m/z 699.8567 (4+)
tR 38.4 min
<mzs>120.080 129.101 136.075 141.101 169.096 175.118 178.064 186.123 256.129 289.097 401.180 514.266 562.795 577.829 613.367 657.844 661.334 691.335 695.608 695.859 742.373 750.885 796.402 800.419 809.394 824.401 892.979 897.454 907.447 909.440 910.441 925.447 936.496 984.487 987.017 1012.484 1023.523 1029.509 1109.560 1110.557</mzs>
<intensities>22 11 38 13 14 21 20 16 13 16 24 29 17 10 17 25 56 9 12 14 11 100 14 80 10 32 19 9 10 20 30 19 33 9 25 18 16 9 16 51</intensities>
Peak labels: 120.080 = imm. F, 136.075 = imm. Y, 175.118 = y1, 401.180 = b3, 514.266 = b4, 577.829 = y9²⁺, 613.367 = y5, 657.844 = y10²⁺, 661.334 = b5, 695.608 = parent-NH3⁴⁺, 695.859 = parent-NH3⁴⁺ isotope, 742.373 = y11-NH3²⁺, 750.885 = y11²⁺, 796.402 = a6, 800.419 = y12²⁺, 824.401 = b6, 892.979 = y13²⁺, 897.454 = a7, 925.447 = b7, 936.496 = y14²⁺, 984.487 = a8, 987.017 = y15²⁺, 1012.484 = b8
Peptide: REDIFYTSK(+57.02)VWC(+57.02)TFHRPELVR
Estimated confidence: probable, 90%
PTMs: carbamidomethylation on K9 and carbamidomethylation on C12
Elemental formula: C127H190N36O34S
Share of listed intensity explained: 69%
Bonds covered: 12 of 20
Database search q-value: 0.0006
From protein: Estradiol 17 beta-dehydrogenase 5 (Akr1c6, P70694)
Protein positions: 76-96
Taxon: Mus musculus
Measured neutral mass: 2795.398 Da

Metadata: Sample from Mus musculus. Recorded for this sample: material: liver; extract: carbamyl-lysine peptide immunoenrichment. Protein digestion was performed with trypsin. Note that the data were acquired on Orbitrap Fusion Lumos with HCD fragmentation.